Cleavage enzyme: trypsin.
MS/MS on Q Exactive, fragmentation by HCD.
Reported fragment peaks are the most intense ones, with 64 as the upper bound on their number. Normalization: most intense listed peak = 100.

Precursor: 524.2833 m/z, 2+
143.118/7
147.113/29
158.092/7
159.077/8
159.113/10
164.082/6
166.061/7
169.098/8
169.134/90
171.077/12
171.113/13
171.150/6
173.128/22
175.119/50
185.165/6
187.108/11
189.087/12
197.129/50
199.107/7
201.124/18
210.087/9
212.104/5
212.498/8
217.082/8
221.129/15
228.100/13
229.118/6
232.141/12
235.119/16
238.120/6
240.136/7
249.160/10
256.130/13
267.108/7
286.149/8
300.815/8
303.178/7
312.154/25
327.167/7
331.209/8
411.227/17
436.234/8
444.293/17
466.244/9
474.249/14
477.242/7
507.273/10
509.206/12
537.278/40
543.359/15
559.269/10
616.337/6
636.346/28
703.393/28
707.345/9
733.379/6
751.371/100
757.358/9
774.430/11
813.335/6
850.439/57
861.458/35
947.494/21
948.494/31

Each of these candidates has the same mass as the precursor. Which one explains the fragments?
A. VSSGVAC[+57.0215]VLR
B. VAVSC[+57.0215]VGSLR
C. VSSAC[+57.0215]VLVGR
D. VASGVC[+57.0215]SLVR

C, that is, VSSAC[+57.0215]VLVGR. b and y ions that find a matching peak: 5 for A, 3 for B, 10 for C and 3 for D.

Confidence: confident, 99%
Peaks accounted for: 158.092: y1-NH3 | 159.113: a2 | 169.098: b2-H2O | 175.119: y1 | 187.108: b2 | 232.141: y2 | 256.130: b3-H2O | 327.167: b4-H2O | 331.209: y3 | 444.293: y4 | 543.359: y5 | 703.393: y6 | 774.430: y7 | 861.458: y8 | 948.494: y9